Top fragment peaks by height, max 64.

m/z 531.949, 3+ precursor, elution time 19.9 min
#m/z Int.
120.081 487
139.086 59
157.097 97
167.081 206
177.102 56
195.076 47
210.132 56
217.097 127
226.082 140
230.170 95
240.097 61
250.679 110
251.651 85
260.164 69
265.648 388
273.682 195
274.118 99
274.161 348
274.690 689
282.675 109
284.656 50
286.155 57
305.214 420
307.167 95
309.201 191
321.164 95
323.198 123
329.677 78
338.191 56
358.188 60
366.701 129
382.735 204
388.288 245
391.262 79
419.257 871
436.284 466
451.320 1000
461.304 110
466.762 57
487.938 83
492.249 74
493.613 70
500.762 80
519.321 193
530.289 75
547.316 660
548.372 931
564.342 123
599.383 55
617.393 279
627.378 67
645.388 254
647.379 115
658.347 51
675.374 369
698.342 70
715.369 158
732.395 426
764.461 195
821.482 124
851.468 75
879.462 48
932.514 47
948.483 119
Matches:
1) [TMTpro]-NQQGFS[Phospho]PK[TMTpro]: 0.99
Calculated mass: 1592.8209 Da
Backbone bonds with an ion: 7 of 7
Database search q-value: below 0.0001
Neutral mass: 1592.825 Da
Residues the ladder does not order: none
Fragment matches: 451.320 = y1; 548.372 = y2; 274.690 = y2^2+; 715.369 = y3; 358.188 = y3^2+; 419.257 = b1; 547.316 = b2; 675.374 = b3; 732.395 = b4; 879.462 = b5; 617.393 = y3-H3PO4; 698.342 = y3-NH3; 309.201 = y3-H3PO4^2+; 764.461 = y4-H3PO4; 382.735 = y4-H3PO4^2+; 821.482 = y5-H3PO4; 530.289 = b2-NH3; 658.347 = b3-NH3; 948.483 = b6-H3PO4; 391.262 = a1; 519.321 = a2; 647.379 = a3; 851.468 = a5; 120.081 = imm F; 305.214 = tag ion

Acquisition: Species: Homo sapiens. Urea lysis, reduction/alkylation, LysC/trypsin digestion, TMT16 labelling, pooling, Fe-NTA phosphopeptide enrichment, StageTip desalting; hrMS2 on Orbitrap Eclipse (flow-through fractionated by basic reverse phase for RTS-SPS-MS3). Proteolytic enzyme: trypsin. Precursors were fragmented using HCD; instrument: Orbitrap Eclipse.